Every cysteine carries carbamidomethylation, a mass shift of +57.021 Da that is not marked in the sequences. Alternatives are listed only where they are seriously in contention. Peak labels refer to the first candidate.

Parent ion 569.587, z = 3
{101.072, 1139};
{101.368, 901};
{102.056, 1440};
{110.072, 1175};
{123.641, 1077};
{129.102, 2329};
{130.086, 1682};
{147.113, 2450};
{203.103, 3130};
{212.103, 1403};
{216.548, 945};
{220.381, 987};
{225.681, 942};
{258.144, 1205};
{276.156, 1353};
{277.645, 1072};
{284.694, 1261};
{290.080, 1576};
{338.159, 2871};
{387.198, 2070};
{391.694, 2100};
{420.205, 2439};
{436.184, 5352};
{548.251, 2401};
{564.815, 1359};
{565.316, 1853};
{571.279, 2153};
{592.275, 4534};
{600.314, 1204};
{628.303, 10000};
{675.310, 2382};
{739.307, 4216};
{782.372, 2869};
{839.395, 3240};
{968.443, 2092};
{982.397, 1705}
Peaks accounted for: Imm-E at 102.056, y1-H2O at 129.102, y1-NH3 at 130.086, y1 at 147.113, a2 at 203.103, int GPG at 212.103, y2-H2O at 258.144, y2 at 276.156, int CE at 290.080, b3 at 387.198, b8++ at 391.694, b9++ at 420.205, y3 at 436.184, precursor-CH4SO+++ at 548.251, b5 at 571.279, y5 at 592.275, b6 at 628.303, y6-CH4SO at 675.310, y6 at 739.307, b8 at 782.372, b9 at 839.395, b10 at 968.443, y9 at 982.397
Peptide matches: {"TERPSGPGGEM[+15.9949]GVCEK": "99%"}
Modified residues: oxidation on M11
Elemental formula: C67H111N21O27S2
Share of listed intensity explained: 79%
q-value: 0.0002
Protein match: Zinc finger protein RFP (Trim27, Q62158)
Precursor neutral mass: 1705.739 Da

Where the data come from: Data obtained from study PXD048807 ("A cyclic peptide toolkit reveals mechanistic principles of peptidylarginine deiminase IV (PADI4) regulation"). The sample analysed here came from Mus musculus. The sample: strain: E14 mouse embryonic stem cells; material: cell lysate; genotype: stable expression of human PADI4; extract: cyclic peptide pull-down. The peptides result from digestion with trypsin. Instrument used: Q Exactive. Fragmentation used: HCD.